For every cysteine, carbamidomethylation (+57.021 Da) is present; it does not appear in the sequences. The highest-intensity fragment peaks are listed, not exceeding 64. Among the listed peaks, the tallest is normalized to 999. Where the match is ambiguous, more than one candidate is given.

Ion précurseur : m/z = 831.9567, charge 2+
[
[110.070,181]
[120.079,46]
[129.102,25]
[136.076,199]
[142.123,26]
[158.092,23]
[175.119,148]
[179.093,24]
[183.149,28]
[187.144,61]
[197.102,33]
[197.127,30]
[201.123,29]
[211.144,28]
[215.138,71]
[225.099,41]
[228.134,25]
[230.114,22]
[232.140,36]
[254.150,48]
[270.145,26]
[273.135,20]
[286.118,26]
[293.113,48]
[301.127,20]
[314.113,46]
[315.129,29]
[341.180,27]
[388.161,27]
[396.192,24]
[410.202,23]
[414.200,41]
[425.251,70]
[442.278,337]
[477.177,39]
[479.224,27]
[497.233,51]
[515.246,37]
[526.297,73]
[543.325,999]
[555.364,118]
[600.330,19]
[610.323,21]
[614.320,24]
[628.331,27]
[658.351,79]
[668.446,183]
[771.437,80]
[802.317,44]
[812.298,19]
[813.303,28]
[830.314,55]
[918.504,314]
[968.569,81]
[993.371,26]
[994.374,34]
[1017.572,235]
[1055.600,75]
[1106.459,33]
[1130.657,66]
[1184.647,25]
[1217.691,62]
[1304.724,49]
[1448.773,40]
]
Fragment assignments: Imm-F = 120.079, y1-NH3 = 158.092, y1 = 175.119, a2 = 187.144, b2-H2O = 197.127, internal-SL = 201.123, b2 = 215.138, b3-H2O = 254.150, b4-H2O = 341.180, b6-H2O = 515.246, y5-NH3 = 526.297, y5 = 543.325, b7-H2O = 628.331, y6 = 658.351, y7 = 771.437, y8 = 918.504, y9 = 1017.572, y10 = 1130.657, y11 = 1217.691, y12 = 1304.724, y14 = 1448.773
Peptide call: LTGSSSLVFIDPASLR
P(correct): 99%
Not ruled out: none in contention
PTMs: none
Formula: C74H123N19O24
Calculated mass: 1661.8988 Da
Precursor mass error: +0.0 ppm
Share of listed intensity explained: 52%
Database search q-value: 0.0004
Stretches of unproven order: L1-T2, G3-S4, P12-L15

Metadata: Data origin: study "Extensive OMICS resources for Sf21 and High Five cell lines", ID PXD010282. Organisms in this study: Spodoptera frugiperda and Trichoplusia ni. Conditions of this sample: strain: Sf21; material: cells; extract: tryptic peptides, high pH reversed-phase prefractionated; method: MaxQuant Andromeda peak list, HCD FTMS. Digestion was done with trypsin. The software merged each recognised isotope cluster into one peak at charge 1.